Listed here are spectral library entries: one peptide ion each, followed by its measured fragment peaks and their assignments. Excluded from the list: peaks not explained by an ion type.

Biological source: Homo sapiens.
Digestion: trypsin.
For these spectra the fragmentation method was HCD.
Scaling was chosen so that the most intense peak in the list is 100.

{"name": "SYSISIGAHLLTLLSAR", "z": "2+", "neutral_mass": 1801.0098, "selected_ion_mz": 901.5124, "mz_values": [110.072,136.076,175.120,201.124,223.108,251.104,320.126,333.190,338.135,559.356,660.406,773.492,886.573,1023.634,1094.675,1151.696,1264.784], "intensity_values": [7.3,14.3,12.2,7.0,34.2,13.7,34.7,7.2,13.3,7.1,30.0,38.4,34.8,55.5,25.2,100.0,11.1], "ion": ["imm H","imm Y","y1","SI internal","a2","b2","b3-18","y3","b3","y5","y6","y7","y8","y9","y10","y11","y12"]}
ID confidence: 0.99

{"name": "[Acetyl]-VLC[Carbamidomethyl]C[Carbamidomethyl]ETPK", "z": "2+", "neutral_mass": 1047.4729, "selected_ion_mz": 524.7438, "mz_values": [114.091,129.102,133.043,147.112,226.155,227.175,237.159,244.165,255.171,290.079,321.068,345.213,391.128,397.663,415.200,450.111,454.201,474.259,551.157,634.285,776.313,777.294,794.317,889.384,907.401], "intensity_values": [100.0,3.9,9.0,5.4,4.3,51.1,6.2,30.1,9.0,2.1,5.6,12.9,4.9,5.4,3.7,9.5,2.4,5.0,12.1,19.1,4.7,3.6,90.7,2.4,35.4], "ion": ["a1","y1-18","imm C(cam)","y1","y2-18","a2","b2-18","y2","b2","C[Carbamidomethyl]E internal","C[Carbamidomethyl]C[Carbamidomethyl] internal","y3","C[Carbamidomethyl]ET internal","y6(2+)","b3","C[Carbamidomethyl]C[Carbamidomethyl]E internal","y7(2+)","y4","C[Carbamidomethyl]C[Carbamidomethyl]ET internal","y5","y6-18","y6-17","y6","y7-18","y7"]}
ID confidence: 0.99